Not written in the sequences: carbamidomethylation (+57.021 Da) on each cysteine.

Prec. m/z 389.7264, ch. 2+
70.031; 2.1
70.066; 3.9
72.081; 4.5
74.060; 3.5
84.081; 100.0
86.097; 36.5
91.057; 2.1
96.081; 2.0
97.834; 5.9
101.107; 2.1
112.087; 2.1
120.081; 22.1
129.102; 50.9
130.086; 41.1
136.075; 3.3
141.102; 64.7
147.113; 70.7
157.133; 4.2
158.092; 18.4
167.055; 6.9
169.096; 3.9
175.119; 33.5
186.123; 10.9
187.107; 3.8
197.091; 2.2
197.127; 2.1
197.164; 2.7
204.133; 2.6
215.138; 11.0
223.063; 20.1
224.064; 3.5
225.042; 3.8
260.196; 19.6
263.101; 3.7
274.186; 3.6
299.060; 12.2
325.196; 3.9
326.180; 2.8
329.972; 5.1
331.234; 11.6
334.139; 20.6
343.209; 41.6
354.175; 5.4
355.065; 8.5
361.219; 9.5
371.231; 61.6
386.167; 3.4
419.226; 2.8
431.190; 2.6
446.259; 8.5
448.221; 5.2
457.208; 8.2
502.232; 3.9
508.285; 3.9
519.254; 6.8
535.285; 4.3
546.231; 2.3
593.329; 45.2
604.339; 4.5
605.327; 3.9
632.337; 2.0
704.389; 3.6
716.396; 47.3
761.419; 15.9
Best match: KGFELGK, 85%
PTMs: none
Chemical formula: C36H59N9O10
Theoretical neutral mass: 777.4385 Da
Explained intensity: 46%
Measured neutral mass: 777.438 Da
Cleavage: one end was not made by the enzyme
Order not shown by the fragments: K1-G2, E4-L5
What each peak is:
- Imm-K-17, 84.08
- y1, 147.11
- y1-18, 129.10
- y5, 593.33
- y1-17, 130.09
- Imm-L/I, 86.10
- Imm-F, 120.08
- int(GFE), 334.14
- b2, 186.12
- y4, 446.26
- a6, 604.34
- b2-17, 169.10
- y2-17, 187.11
- y2, 204.13
- a1, 101.11
- b6, 632.34

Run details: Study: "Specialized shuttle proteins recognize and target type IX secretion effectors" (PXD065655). The sample derives from Flavobacterium johnsoniae. Protease for the digest: trypsin. The mass spectrometer used for acquisition was Q Exactive Plus. Charge deconvolution was applied to those fragments whose charge was readable.